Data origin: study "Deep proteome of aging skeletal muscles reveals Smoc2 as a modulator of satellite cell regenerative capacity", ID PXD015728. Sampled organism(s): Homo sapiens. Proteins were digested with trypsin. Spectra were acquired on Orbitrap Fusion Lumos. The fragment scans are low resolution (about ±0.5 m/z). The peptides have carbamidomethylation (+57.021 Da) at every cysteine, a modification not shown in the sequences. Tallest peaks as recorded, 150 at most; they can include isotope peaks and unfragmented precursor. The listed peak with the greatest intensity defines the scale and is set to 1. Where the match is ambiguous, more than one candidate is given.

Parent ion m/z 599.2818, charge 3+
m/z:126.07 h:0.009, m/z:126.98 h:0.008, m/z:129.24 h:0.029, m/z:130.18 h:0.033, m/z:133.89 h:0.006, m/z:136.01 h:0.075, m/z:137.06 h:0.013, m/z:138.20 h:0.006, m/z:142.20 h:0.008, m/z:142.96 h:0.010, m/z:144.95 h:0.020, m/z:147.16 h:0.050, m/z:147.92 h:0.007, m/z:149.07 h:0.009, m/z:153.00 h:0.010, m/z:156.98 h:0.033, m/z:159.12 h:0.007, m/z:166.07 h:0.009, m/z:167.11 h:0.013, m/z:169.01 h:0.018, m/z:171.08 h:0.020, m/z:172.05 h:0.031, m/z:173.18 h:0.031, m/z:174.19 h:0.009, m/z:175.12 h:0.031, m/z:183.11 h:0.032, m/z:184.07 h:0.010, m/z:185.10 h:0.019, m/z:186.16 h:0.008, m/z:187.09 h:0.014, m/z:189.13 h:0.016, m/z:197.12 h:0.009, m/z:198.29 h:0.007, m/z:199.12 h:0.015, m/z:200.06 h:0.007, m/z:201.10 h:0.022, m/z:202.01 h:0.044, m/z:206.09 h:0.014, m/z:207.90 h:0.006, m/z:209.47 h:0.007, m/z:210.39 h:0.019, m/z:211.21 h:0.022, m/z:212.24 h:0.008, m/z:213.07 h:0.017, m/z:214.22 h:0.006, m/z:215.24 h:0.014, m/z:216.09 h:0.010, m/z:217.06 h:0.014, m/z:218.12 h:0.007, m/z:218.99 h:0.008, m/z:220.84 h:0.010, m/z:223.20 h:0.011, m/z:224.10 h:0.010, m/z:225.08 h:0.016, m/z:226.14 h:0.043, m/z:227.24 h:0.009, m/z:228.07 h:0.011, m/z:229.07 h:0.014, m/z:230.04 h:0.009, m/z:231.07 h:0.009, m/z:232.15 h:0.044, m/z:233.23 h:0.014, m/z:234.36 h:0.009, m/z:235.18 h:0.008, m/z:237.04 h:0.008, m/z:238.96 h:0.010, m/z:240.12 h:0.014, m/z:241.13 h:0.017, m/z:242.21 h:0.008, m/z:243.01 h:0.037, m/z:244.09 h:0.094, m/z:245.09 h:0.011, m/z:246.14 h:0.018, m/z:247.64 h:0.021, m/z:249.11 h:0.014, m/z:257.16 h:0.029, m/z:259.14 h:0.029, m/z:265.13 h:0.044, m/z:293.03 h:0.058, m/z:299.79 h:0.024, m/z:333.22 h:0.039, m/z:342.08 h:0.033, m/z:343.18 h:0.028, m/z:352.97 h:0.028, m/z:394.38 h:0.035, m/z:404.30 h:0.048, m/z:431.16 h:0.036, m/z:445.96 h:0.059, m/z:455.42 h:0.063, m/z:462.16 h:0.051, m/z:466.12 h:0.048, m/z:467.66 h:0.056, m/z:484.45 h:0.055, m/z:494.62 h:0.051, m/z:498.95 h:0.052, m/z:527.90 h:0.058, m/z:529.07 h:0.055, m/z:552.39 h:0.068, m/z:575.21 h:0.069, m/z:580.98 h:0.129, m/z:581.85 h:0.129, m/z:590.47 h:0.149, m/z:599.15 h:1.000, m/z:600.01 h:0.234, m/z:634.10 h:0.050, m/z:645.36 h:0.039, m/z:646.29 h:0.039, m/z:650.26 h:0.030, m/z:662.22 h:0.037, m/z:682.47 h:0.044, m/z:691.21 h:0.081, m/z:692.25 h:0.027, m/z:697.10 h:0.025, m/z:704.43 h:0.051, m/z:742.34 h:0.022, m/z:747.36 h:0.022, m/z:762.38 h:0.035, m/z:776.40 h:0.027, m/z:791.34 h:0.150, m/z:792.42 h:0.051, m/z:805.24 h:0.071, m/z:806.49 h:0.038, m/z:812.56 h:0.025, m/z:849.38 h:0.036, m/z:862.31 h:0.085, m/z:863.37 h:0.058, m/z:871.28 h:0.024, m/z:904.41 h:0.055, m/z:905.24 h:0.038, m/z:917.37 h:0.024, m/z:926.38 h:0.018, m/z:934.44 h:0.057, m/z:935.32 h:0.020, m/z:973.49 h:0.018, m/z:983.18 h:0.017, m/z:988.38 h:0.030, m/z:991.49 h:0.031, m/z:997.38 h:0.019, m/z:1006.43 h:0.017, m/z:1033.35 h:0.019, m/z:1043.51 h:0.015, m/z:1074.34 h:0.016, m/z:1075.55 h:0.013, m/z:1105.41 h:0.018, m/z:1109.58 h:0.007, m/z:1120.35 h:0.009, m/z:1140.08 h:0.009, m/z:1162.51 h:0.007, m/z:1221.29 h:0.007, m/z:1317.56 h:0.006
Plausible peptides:
#1 RSSDTSGNEASEIESVK (99%)
Modifications: none
Theoretical neutral mass: 1794.8232 Da
Precursor mass error: +0.2 ppm
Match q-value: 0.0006
Precursor neutral mass: 1794.824 Da
Assigned peaks: 791.34 (y7+), 581.85 (y11++), 244.09 (b2+), 862.31 (y8+), 691.21 (b7+), 805.24 (b8+), 575.21 (y5+), 863.37 (y8+ isotope), 934.44 (b9+), 467.66 (b9++), 792.42 (y7+ isotope), 704.43 (y6+), 462.16 (y4+), 634.10 (b6+), 147.16 (y1+), 333.22 (y3+), 991.49 (y9+), 692.25 (b7+ isotope), 935.32 (b9+ isotope), 246.14 (y2+), 1105.41 (y10+), 1074.34 (b11-H2O+), 229.07 (y2-NH3+), 167.11 (y3++), 228.07 (y2-H2O+), 166.07 (b3++), 1221.29 (b12+), 1162.51 (y11+)